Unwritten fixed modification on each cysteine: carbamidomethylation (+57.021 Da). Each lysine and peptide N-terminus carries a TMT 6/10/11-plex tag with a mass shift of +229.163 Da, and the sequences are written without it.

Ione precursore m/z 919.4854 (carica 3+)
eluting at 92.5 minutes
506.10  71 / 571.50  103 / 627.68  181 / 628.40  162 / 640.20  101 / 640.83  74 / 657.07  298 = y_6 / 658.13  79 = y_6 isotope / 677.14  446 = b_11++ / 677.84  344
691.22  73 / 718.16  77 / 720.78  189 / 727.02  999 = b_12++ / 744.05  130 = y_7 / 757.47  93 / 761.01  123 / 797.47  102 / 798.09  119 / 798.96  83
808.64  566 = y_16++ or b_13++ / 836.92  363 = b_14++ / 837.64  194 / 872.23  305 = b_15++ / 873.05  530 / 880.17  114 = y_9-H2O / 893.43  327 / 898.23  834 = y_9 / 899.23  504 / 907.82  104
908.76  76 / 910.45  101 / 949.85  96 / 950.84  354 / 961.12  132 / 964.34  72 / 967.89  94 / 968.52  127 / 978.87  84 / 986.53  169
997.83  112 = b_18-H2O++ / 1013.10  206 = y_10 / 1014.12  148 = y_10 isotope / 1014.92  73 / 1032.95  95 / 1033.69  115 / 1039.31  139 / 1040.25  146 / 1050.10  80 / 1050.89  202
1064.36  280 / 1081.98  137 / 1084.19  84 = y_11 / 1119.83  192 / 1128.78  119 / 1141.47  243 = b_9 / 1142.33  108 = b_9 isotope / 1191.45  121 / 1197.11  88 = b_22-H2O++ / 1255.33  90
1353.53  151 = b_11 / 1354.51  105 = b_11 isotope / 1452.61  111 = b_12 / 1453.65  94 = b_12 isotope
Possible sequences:
1) AGQTLQAELLVVYGADPGSPDVNGR, probability 0.90
Mods: only the fixed ones
Chemical formula: C117[13C]4H195N32[15N]O40
Precursor mass error: +0.0 ppm
Explained intensity: 46%
Bonds covered: 8 of 24
Species: Mus musculus
Order not shown by the fragments: A1-L9, L10-V11, Y13-G14, P17-G18, P20-R25

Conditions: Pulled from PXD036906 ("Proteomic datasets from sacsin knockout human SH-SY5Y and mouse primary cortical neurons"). The sample material stems from Mus musculus. Protein digestion was performed with trypsin. Dissociation method: CID. Expect fragment mass errors of up to 0.5 m/z.